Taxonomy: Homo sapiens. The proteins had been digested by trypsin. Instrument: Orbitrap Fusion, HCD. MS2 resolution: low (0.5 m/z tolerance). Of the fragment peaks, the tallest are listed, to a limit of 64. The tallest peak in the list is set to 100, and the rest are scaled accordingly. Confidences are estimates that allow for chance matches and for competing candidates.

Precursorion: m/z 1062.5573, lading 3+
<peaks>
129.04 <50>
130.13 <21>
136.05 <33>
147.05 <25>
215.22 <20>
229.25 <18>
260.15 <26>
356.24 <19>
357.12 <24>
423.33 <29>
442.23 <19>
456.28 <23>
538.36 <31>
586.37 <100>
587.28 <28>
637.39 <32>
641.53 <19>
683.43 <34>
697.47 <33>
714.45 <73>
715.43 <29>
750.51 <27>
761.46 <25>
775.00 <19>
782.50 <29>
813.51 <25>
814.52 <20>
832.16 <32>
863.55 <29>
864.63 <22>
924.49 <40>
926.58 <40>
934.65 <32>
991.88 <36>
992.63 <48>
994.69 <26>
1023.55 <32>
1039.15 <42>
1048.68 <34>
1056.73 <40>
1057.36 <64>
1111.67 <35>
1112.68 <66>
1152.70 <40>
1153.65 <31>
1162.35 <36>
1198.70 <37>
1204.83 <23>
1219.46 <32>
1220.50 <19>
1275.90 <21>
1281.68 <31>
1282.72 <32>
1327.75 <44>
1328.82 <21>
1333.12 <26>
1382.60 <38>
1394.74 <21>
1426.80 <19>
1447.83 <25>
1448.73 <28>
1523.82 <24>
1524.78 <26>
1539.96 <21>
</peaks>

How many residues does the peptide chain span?
26 amino acid residues.

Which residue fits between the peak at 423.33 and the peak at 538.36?
Gap of 115.03 observed, consistent with residue mass 115.03 for aspartate (D).

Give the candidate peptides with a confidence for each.
NRFTELYVEELESKEDLQVLIVDYLK
Confidence: 99%
Next best: none close

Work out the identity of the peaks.
129.04 is y1-H2O+ | 136.05 is immonium Y | 147.05 is y1+ | 260.15 is y2+ | 423.33 is y3+ | 538.36 is y4+ | 637.39 is y5+ | 641.53 is b10++ | 750.51 is y6+ | 761.46 is b6+ | 832.16 is y14++ | 863.55 is y7+ | 924.49 is b7+ | 934.65 is b15++ | 991.88 is b16++ | 1023.55 is b8+ | 1048.68 is b17++ | 1056.73 is prec-H2O+++ | 1112.68 is b18++ | 1152.70 is b9+ | 1153.65 is b9+ M+1 | 1162.35 is b19++ | 1281.68 is b10+ | 1382.60 is b23++ | 1394.74 is b11+ | 1447.83 is y12+ | 1448.73 is y12+ M+1 | 1523.82 is b12+ | 1524.78 is b12+ M+1

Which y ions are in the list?
y1, y2, y3, y4, y5, y6, y7, y12 and y14.

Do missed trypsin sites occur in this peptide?
Yes, 2: after R2 and K14.

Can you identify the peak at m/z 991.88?
That's b16++ at m/z 991.88, in other words the first 16 residues (NRFTELYVEELESKED), charge 2+.

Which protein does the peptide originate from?
Midasin (MDN1, Q9NU22), residues 900 to 925.